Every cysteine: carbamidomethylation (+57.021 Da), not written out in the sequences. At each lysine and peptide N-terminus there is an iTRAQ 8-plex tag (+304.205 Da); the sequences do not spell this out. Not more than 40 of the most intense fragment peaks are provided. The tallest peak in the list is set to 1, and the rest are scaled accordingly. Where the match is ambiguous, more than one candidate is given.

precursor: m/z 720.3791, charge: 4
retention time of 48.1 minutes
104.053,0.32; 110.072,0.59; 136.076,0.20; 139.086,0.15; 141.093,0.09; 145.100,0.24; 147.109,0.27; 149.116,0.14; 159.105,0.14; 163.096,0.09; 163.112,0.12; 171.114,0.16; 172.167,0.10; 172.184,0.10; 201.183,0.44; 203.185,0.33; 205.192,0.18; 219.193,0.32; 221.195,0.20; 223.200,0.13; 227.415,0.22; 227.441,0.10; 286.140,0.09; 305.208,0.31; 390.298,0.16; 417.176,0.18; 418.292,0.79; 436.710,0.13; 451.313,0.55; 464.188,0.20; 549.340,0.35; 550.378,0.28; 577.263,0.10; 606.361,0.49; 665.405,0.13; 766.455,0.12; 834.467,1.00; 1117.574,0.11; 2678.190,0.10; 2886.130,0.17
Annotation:
451.313,y1+ +K
550.378,y2+ +V
665.405,y3+ +D
766.455,y4+ +T
1117.574,y7+ +GYM
418.292,b1+ +I
549.340,b2+ +M
606.361,b3+ +G
834.467,b5+ +LD
390.298,a1+
417.176,MGLD internal
577.263,PDGGHL internal
104.053,M immonium
110.072,H immonium
136.076,Y immonium
305.208,intact tag
What it could be: {"IMGLDLPDGGHLTHGYMTDVK": "90%"}
Modified residues: only the fixed ones | Elemental formula: C113[13C]14H204N32[15N]2O37S2 | Theoretical neutral mass: 2877.4978 Da | Share of listed intensity explained: 57% | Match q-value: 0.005 | Protein: Serine hydroxymethyltransferase (SHMT2, A0A452DPN1) | Residues: 159-179 | Protein's organism: Capra hircus | Neutral mass: 2877.487 Da

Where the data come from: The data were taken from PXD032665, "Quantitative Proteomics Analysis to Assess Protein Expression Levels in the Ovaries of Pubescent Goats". Sample origin: Capra hircus. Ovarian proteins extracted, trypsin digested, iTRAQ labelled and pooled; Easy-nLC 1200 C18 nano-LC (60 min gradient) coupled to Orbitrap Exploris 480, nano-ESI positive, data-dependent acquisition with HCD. Sample conditions: strain: Anhui white goat; material: ovary; itraq mix: prepubertal and pubertal ovaries. The digesting enzyme was trypsin.